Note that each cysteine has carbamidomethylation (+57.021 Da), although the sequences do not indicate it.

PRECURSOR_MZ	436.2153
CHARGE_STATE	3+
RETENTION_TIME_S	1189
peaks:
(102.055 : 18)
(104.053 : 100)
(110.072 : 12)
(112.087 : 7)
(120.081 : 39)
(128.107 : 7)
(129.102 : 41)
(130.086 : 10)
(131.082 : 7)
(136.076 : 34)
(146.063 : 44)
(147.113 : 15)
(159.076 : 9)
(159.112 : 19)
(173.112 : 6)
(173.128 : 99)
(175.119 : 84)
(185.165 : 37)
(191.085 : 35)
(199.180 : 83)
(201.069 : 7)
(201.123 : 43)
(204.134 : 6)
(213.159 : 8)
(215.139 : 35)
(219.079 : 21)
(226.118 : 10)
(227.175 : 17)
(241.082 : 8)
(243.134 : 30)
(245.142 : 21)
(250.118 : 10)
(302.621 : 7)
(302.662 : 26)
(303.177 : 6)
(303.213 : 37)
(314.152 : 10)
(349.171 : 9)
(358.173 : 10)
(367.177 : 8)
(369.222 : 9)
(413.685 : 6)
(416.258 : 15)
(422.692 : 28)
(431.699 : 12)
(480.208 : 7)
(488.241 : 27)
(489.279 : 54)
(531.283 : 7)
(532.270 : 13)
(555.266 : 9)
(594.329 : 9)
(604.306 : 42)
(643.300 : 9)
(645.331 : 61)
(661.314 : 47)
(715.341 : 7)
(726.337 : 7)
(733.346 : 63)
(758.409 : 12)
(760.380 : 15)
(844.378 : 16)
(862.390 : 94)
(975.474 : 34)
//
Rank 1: MSIIEEDGEKR
Chance of being right: 0.99
Mods: none
Formula: C53H91N15O21S
Intensity explained: 64%
Backbone bonds with an ion: 8 of 10
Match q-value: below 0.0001
Observed mass: 1305.624 Da
Labelled peaks:
imm. E	102.055
imm. M	104.053
imm. R-NH3	112.087
int(SI-CO)	173.128
y1	175.119
a2	191.085
int(II-CO)	199.180
b2-H2O	201.069
int(SI)	201.123
int(IE-CO)	215.139
b2	219.079
int(II)	227.175
int(IE)	243.134
y4++	245.142
y2	303.213
b3-H2O	314.152
y6-H2O++	358.173
y6++	367.177
y7-H2O++	422.692
y7++	431.699
y8++	488.241
y4	489.279
y5	604.306
y6-H2O	715.341
y6	733.346
y7-H2O	844.378
y7	862.390
y8	975.474

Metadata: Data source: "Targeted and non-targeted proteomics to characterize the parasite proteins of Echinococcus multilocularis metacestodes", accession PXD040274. Biological source: Echinococcus multilocularis. Conditions of this sample: material: metacestode vesicle tissue; method: nanoLC C18, Q Exactive, data-dependent label-free. Proteins were proteolysed with trypsin. Ion dissociation was performed by HCD.